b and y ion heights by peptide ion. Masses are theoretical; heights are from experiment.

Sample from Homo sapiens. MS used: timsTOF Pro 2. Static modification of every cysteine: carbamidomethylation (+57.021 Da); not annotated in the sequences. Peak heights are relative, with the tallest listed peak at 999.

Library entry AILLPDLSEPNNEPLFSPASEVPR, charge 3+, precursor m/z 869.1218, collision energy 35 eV
298.213, 652 (b3)
371.240, 524 (y3)
378.206, 858 (y7(2+))
411.297, 397 (b4)
421.722, 59 (y8(2+))
587.315, 438 (y5)
600.325, 679 (y11(2+))
623.376, 776 (b6)
658.352, 429 (y6)
664.846, 588 (y12(2+))
736.460, 807 (b7)
755.405, 903 (y7)
823.492, 999 (b8)
842.437, 237 (y8)
952.535, 484 (b9)
989.505, 547 (y9)
1049.508, 502 (y19(2+))
1098.034, 698 (y20(2+))
1199.642, 360 (y11)
1277.674, 324 (b12)
1406.716, 287 (b13)

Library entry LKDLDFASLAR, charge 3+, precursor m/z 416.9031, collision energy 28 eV
242.186, 606 (b2)
246.156, 568 (y2)
357.213, 387 (b3)
359.240, 524 (y3)
446.272, 999 (y4)
517.309, 453 (y5)
585.324, 378 (b5)
664.378, 353 (y6)
732.393, 281 (b6)
779.405, 290 (y7)
892.489, 262 (y8)

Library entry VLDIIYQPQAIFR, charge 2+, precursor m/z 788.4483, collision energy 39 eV
322.187, 483 (y2)
328.187, 999 (b3)
435.271, 607 (y3)
441.271, 756 (b4)
554.355, 672 (b5)
717.418, 584 (b6)
731.420, 952 (y6)
845.477, 159 (b7)
859.478, 803 (y7)
942.529, 263 (b8)
1022.542, 425 (y8)
1135.626, 358 (y9)
1248.710, 405 (y10)
1363.737, 381 (y11)

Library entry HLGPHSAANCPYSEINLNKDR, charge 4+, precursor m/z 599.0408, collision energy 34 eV
308.172, 441 (b3)
436.751, 314 (y7(2+))
443.220, 999 (b9(2+))
523.235, 690 (b10(2+))
532.284, 583 (y4)
542.283, 877 (b5)
626.320, 857 (y10(2+))
645.368, 487 (y5)
759.411, 274 (y6)
771.390, 533 (b8)
872.495, 421 (y7)
926.436, 710 (y16(2+))
1088.569, 690 (y9)
1251.633, 233 (y10)